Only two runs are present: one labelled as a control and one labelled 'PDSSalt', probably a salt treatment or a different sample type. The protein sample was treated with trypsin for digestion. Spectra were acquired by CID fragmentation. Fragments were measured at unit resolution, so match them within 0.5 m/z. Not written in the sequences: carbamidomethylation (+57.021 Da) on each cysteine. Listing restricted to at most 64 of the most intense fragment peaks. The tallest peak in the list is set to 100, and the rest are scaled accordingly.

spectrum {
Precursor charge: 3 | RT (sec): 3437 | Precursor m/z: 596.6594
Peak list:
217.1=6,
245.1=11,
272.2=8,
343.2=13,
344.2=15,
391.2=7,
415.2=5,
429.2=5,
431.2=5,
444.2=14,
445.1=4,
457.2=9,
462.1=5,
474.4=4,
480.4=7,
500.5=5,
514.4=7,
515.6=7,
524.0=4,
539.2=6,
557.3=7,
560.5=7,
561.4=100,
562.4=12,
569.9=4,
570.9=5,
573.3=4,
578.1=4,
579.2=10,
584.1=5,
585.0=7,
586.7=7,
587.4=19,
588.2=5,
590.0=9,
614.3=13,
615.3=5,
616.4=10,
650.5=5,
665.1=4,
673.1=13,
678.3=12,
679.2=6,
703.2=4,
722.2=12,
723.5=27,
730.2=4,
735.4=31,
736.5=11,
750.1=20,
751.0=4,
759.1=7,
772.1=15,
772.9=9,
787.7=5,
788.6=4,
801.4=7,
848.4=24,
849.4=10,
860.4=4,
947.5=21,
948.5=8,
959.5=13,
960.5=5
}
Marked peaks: {"272.2": "y2 +PR", "343.2": "y3 +A", "444.2": "y4 +T", "557.3": "y5 +L", "614.3": "y6 +G", "415.2": "y8++ +SQ", "860.4": "b8", "959.5": "b9 +V", "524.0": "b10++ +S", "616.4": "b12++ +QG", "673.1": "b13++ +L", "723.5": "b14++ +T", "759.1": "b15++ +A", "750.1": "b15-H2O++", "445.1": "y4 isotope", "615.3": "y6 isotope", "960.5": "b9 isotope"}
Proposed peptide: LLAAQEYAVSQGLTAPR
Confidence: 0.99
Could also be: none
Modifications: none | Elemental formula: C79H130N22O25 | Monoisotopic mass: 1786.9577 Da | Share of listed intensity explained: 26% | Bond coverage: 8 of 16 | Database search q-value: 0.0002 | Order taken from the database: L1-A8, P16-R17